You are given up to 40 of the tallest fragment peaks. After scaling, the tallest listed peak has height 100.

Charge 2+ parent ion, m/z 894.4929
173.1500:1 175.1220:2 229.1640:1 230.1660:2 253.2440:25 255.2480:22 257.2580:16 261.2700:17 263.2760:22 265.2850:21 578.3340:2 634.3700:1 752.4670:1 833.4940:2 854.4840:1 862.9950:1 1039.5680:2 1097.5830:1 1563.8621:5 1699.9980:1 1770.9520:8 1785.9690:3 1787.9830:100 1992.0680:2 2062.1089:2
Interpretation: [TMTpro]-C[Carbamidomethyl]LLNETTNSK[TMTpro]
Confidence: fairly confident, 90%
Formula: C63[13C]14H132N16[15N]4O25S
Intensity explained: 40%
Bond coverage: 3 of 9
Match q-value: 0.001
Assigned peaks:
b2	578.3340
y5	854.4840
y7	1097.5830
precursor	1787.9830

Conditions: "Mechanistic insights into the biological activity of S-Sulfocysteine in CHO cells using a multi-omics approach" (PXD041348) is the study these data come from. Organism of origin: Cricetulus griseus. The sample: run type: fraction series; strain: CHO-K1 GS; material: cells; extract: tryptic peptides, high pH reversed-phase fraction; fraction: fraction 3. Protein cleavage by trypsin. Run on timsTOF Pro.